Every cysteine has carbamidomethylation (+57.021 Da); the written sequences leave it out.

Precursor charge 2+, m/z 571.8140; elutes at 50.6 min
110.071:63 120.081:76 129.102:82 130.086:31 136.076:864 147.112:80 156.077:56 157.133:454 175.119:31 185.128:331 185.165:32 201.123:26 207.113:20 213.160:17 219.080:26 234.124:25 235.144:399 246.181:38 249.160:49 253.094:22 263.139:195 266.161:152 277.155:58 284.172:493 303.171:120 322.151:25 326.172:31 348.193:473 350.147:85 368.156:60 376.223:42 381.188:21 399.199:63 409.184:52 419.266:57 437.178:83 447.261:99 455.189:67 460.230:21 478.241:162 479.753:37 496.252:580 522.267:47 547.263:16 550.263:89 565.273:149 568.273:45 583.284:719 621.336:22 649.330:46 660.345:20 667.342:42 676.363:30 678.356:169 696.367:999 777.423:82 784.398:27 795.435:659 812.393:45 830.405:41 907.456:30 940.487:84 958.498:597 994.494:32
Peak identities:
y1+	147.112
y2+	284.172
y3+	399.199
y4+	496.252
y5+	583.284
y6+	696.367
y7+	795.435
y8+	958.498
y8++	479.753
b2+	185.128
b3+	348.193
b4+	447.261
y1-H2O+	129.102
y1-NH3+	130.086
y2-H2O+	266.161
y3-H2O+	381.188
y4-H2O+	478.241
y5-H2O+	565.273
y6-H2O+	678.356
y7-H2O+	777.423
y8-H2O+	940.487
a2+	157.133
a4+	419.266
int(VI-CO)	185.165
int(IS)	201.123
int(VI)	213.160
int(YV-CO)	235.144
int(LY-CO)	249.160
int(DH)	253.094
int(YV)	263.139
int(LY)	277.155
int(PDH)	350.147
int(LYV)	376.223
int(SPDH)	437.178
immonium H	110.071
immonium Y	136.076
What it could be: {"ALYVISPDHK": "99%"}
Mods: none
Explained intensity: 88%
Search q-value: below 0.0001
Residues whose order the peaks leave open: A1-L2

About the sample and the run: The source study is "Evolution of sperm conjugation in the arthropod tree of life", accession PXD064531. Recorded for this sample: organism: Cuerna striata; material: spermatostyles (pooled from several males); extract: SDS-PAGE gel slice, in-gel tryptic digest; fraction: gel slice 3. Proteolytic enzyme: trypsin. The experiment used Orbitrap Fusion Lumos as its mass spectrometer.